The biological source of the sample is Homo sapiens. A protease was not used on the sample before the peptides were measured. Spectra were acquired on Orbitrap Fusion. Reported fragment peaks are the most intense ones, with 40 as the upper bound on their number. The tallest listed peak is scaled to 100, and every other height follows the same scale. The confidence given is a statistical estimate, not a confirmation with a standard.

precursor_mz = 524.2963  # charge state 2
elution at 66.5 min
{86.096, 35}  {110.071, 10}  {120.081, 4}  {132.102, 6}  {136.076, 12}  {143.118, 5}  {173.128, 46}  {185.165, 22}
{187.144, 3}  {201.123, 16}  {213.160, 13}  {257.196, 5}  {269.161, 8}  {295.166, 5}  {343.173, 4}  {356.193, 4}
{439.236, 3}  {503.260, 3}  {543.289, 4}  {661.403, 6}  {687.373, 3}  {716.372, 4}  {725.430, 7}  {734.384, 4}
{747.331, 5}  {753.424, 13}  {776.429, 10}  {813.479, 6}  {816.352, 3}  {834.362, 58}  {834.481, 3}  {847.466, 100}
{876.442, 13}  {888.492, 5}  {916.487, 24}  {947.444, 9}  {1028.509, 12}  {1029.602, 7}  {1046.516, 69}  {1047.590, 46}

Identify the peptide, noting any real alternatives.
SIADRPLYL
Conf.: 0.99

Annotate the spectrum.
86.096: imm. L/I, 132.102: y1, 136.076: imm. Y, 173.128: a2, 201.123: b2, 295.166: y2, 343.173: ADR internal, 543.289: b5, 661.403: y5, 725.430: a7, 753.424: b7, 776.429: y6, 847.466: y7, 888.492: a8, 916.487: b8
Probable co-eluting peptide: VLSDEFSHL (2+), giving 213.160: b2, 269.161: y2, 356.193: y3, 503.260: y4, 747.331: y6, 834.362: y7, 947.444: y8